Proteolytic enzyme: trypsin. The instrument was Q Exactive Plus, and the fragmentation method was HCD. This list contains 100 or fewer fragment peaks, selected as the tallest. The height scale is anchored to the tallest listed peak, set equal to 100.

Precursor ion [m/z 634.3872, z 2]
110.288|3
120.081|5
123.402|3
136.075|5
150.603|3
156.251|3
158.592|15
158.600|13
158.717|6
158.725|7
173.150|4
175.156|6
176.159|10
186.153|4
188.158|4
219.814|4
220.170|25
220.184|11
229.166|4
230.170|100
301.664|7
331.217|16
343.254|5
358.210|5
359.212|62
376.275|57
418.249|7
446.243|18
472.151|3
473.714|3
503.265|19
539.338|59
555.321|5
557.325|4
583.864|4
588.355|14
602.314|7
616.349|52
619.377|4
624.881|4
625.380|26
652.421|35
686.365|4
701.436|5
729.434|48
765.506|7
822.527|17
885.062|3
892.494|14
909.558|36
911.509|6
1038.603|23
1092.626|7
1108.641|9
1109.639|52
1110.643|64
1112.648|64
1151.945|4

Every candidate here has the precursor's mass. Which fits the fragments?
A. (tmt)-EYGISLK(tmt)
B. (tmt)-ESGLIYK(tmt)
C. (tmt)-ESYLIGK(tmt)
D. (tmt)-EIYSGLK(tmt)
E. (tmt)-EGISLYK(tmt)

B, i.e. (tmt)-ESGLIYK(tmt).

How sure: high
Identified fragments:
136.075  imm(Y)
230.170  whole tag
331.217  a1
359.212  b1
376.275  y1
418.249  a2
446.243  b2
503.265  b3
539.338  y2
588.355  a4
616.349  b4
625.380  p-H2O++
652.421  y3
701.436  a5
729.434  b5
765.506  y4
822.527  y5
892.494  b6
909.558  y6